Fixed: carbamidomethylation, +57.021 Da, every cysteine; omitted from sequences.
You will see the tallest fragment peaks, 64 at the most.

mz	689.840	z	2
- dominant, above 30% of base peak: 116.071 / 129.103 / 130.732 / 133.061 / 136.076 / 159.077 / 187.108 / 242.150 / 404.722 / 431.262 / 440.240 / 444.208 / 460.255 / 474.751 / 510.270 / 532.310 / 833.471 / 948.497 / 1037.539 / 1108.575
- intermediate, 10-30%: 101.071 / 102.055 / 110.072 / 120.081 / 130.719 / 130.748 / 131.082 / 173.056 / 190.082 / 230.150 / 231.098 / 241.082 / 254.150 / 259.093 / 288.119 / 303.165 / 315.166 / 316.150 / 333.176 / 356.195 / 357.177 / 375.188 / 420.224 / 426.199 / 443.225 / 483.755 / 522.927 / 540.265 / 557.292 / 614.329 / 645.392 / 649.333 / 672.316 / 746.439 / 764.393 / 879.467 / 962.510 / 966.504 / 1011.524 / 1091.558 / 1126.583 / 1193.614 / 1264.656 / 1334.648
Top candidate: SAEEESTLTKLGN
ID confidence: near certain
Chemical formula: C56H95N15O25
Share of listed intensity explained: 24%
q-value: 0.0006
Organism: Homo sapiens
Observed mass: 1377.665 Da
Peak labels: y8 (833.471), y5 (532.310), b2 (159.077), y1 (133.061), y4 (431.262), a2 (131.082), y9 (962.510), y6 (645.392), y7 (746.439), y2-NH3 (173.056), b3 (288.119), y10 (1091.558), y2 (190.082), immonium E (102.055), y3 (303.165)

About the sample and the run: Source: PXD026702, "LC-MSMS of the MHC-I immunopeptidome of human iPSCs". The origin of the sample is Homo sapiens. Sample details: strain: Fibro-iPSC; material: cells; treatment: untreated; extract: MHC class I immunoprecipitation (W6/32). Was there a digestion step? No, the peptides were measured without protease treatment. The peptides were measured on Q Exactive HF.